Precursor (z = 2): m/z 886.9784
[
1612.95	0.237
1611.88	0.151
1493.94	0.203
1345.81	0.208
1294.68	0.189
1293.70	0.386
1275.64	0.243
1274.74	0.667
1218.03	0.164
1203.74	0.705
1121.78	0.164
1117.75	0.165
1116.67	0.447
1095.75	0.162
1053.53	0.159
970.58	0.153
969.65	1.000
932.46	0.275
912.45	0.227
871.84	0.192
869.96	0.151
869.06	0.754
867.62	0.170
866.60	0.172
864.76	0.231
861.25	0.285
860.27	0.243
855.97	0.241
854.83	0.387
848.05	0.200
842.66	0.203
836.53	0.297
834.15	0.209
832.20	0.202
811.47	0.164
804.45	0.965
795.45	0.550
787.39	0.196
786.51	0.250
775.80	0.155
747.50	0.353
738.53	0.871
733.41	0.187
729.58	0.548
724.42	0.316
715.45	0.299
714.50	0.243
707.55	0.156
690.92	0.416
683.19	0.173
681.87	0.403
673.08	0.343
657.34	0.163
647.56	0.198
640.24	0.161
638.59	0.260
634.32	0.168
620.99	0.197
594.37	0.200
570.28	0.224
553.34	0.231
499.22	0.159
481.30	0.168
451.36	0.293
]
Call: EANLAASFGK[TMTpro]SINF, probability 99%
Elemental formula: C74[13C]7H126N18[15N]2O24
Intensity explained: 40%
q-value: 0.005
Protein match: Dihydrolipoyl dehydrogenase, mitochondrial (DLD, P09622)
Order taken from the database: E1-L4, N13-F14
Explained peaks:
  481.30 b5-H2O
  499.22 b5
  553.34 b6-NH3
  570.28 b6
  640.24 b7-NH3
  647.56 b10++
  657.34 b7
  690.92 b11++
  747.50 b12++
  804.45 b8
  912.45 y5
  969.65 y6
  970.58 y6 isotope
  1116.67 y7
  1117.75 y7 isotope
  1203.74 y8
  1274.74 y9
  1275.64 y9 isotope
  1293.70 b10
  1294.68 b10 isotope
  1345.81 y10
  1493.94 b12

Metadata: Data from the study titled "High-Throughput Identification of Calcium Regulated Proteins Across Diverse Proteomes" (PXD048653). Origin (species): Homo sapiens. Protease used: trypsin. Run on Orbitrap Eclipse, fragmented with CID. Fragment tolerance: 0.5 m/z.